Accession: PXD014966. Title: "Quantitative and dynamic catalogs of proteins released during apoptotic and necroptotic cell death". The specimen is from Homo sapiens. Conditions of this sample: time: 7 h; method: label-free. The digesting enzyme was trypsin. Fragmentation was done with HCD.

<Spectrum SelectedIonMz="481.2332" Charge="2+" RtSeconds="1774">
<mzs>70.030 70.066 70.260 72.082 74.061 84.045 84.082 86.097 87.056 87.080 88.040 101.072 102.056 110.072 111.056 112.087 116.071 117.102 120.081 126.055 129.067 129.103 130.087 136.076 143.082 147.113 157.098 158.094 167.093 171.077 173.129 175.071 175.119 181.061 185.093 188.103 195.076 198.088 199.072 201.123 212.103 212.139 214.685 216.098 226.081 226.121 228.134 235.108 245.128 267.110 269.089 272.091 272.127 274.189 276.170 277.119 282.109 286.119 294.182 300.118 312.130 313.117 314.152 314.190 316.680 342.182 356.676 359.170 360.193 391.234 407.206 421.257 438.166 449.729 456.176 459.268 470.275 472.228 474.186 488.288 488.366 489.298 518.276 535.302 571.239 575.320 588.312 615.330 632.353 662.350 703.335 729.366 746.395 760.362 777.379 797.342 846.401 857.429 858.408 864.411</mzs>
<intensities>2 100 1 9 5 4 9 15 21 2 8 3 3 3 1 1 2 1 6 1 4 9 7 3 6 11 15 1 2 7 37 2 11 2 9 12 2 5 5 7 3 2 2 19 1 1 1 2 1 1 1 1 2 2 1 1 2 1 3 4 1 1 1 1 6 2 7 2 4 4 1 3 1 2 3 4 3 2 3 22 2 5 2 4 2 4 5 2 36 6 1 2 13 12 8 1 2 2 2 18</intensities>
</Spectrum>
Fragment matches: 70.066 [imm(P)] | 488.288 [y(4)] | 864.411 [y(8)] | 157.098 [a(2)] | 147.113 [y(1)] | 185.093 [b(2)] | 129.103 [y(1)-H2O] | 84.082 [imm(K-NH3)] | 777.379 [y(7)] | 88.040 [imm(D)] | 130.087 [y(1)-NH3] | 120.081 [imm(F)] | 662.350 [y(6)] | 300.118 [b(3)] | 391.234 [y(3)] | 575.320 [y(5)] | 474.186 [b(5)] | 470.275 [y(4)-H2O] | 456.176 [b(5)-H2O] | 294.182 [y(2)] | 571.239 [b(6)] | 282.109 [b(3)-H2O] | 472.228 [parent-H2O²⁺] | 846.401 [y(8)-H2O] | 342.182 [int(PPF)] | 272.127 [a(3)] | 175.071 [int(SS)] | 276.170 [y(2)-H2O] | 245.128 [int(PF)] | 797.342 [b(8)-H2O]
Candidates:
1. PSDSSPPFK 0.99
PTMs: none
Formula: C43H64N10O15
Species: Homo sapiens
Order not fixed by the main ion series: none